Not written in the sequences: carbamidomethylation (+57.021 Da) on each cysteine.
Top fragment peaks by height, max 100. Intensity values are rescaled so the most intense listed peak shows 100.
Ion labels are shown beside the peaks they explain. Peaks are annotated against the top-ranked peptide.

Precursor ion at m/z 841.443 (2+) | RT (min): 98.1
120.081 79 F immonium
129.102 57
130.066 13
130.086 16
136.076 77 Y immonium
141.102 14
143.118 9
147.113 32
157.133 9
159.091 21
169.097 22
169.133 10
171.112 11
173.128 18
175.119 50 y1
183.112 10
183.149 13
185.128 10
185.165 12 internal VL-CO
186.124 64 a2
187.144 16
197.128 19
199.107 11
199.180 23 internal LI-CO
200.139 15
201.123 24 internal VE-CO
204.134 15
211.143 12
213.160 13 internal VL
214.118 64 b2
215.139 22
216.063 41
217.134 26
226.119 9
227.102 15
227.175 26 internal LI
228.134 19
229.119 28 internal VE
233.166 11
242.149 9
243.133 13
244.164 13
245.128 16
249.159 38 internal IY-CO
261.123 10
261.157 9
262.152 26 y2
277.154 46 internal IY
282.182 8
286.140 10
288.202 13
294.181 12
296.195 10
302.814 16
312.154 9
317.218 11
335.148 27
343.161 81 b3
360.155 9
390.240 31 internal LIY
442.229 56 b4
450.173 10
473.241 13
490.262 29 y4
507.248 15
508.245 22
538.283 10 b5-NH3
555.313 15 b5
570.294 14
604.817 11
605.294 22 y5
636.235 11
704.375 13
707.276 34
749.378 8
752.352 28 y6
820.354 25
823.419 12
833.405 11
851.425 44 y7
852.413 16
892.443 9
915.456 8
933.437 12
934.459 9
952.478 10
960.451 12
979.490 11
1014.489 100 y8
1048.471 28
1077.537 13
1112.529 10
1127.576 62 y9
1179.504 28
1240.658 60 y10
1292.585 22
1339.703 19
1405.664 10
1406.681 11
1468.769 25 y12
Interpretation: NVEVLIYVFDVESR
Chance of being right: 99%
Next best: none
PTMs: none | Formula: C77H120N18O24 | Calculated monoisotopic mass: 1680.8723 Da | Bonds covered: 11 of 13 | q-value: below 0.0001 | Order taken from the database: N1-V2, V11-E12

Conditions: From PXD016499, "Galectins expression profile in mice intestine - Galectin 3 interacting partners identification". The origin of the sample is Mus musculus. Recorded for this sample: strain: C57BL/6; material: jejunum enterocytes. Proteolysis was carried out with trypsin. The peptide ions were fragmented by HCD.